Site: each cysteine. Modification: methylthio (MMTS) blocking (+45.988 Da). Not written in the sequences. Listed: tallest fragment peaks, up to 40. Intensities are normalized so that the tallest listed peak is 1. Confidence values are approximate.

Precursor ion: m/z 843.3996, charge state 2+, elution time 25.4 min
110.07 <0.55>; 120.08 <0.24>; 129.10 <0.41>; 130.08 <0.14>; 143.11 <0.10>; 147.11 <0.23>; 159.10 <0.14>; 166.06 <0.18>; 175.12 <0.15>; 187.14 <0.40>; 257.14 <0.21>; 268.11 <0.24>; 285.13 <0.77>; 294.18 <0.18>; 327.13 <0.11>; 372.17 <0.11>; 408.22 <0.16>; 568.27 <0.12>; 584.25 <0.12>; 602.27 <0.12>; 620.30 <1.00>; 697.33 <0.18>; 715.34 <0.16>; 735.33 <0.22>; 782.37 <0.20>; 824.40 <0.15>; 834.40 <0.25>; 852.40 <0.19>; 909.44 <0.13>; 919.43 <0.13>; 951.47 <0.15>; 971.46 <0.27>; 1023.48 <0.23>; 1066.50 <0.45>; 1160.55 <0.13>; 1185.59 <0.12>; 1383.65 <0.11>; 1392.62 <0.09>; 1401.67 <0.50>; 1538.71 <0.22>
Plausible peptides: {"FHSETLHVDPDNFK": "very strong, 99%"}
Formula: C76H108N20O24
Calculated mass: 1684.7845 Da
Source protein: Hemoglobin subunit beta-2-like (hbb2, A0AAD8D5H4)
Protein positions: 92-105
Peak assignments: [(110.07, "immonium H"), (120.08, "immonium F"), (147.11, "y1"), (257.14, "a2"), (285.13, "b2"), (294.18, "y2"), (327.13, "int. PDN"), (372.17, "b3"), (408.22, "y3"), (584.25, "b5-H2O"), (620.30, "y5"), (697.33, "b6-H2O"), (715.34, "b6"), (735.33, "y6"), (824.40, "a7"), (834.40, "y7"), (852.40, "b7"), (951.47, "b8"), (971.46, "y8"), (1066.50, "b9"), (1185.59, "y10"), (1383.65, "y12-H2O"), (1392.62, "b12"), (1401.67, "y12")]

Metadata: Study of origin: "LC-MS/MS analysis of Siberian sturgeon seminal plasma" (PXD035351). The sample is from Acipenser baerii. Sample conditions: material: seminal plasma; treatment: LH-RH injection. Proteolytic enzyme: trypsin. Note that the instrument was Orbitrap Exploris 480.